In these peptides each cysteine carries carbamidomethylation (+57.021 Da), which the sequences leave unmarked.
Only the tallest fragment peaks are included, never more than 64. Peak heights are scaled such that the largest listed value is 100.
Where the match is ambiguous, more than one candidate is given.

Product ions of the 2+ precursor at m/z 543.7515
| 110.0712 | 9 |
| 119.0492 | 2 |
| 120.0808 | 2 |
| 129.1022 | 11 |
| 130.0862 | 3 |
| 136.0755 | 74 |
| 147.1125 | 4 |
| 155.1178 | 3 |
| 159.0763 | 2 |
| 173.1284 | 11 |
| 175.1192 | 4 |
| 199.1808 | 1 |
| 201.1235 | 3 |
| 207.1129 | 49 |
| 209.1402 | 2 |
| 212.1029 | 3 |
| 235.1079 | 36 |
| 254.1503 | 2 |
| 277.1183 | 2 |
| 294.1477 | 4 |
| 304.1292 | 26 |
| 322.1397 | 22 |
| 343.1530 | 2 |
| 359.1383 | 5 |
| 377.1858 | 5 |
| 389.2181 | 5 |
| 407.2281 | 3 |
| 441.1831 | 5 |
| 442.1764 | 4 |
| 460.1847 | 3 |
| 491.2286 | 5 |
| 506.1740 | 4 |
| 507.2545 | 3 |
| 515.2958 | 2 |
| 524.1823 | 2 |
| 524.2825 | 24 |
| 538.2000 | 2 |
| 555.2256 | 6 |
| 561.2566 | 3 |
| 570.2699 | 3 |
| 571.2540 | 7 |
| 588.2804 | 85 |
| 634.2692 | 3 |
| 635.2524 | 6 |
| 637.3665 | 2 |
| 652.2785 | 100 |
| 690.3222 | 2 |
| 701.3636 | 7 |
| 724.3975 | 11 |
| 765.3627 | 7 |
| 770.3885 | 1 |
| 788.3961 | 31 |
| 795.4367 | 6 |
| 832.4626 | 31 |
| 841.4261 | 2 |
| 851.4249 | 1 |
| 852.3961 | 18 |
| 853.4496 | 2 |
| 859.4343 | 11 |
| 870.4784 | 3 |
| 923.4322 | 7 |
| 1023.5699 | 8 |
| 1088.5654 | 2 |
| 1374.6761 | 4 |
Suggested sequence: YASLPNM(ox)M(ox)K
Confidence: secure
Mods: oxidation on M7 and oxidation on M8; Chemical formula: C46H75N11O15S2; Calculated mass: 1085.4886 Da; Precursor error: -0.1 ppm; Cleavages seen: 8 of 8; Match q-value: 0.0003; Precursor neutral mass: 1085.488 Da; Stretches of unproven order: none
What each peak is: {"y1": 147.1125, "y2": 294.1477, "y3": 441.1831, "y4": 555.2256, "y5": 652.2785, "y6": 765.3627, "y7": 852.3961, "y8": 923.4322, "b2": 235.1079, "b3": 322.1397, "y1-H2O": 129.1022, "y1-NH3": 130.0862, "y2-NH3": 277.1183, "y3-CH4SO": 377.1858, "y4-CH4SO": 491.2286, "y4-NH3": 538.2000, "y5-CH4SO": 588.2804, "y5-NH3": 635.2524, "y6-CH4SO": 701.3636, "y7-CH4SO": 788.3961, "y8-CH4SO": 859.4343, "b3-H2O": 304.1292, "a2": 207.1129, "internal AS": 159.0763, "internal SL-CO": 173.1284, "internal SL": 201.1235, "internal PN": 212.1029, "internal PNM(ox)": 359.1383, "internal PNM(ox)M(ox)": 506.1740, "imm. Y": 136.0755}

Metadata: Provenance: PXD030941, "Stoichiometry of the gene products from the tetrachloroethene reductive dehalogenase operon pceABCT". The peptides result from digestion with trypsin. The instrument was Orbitrap Exploris 480.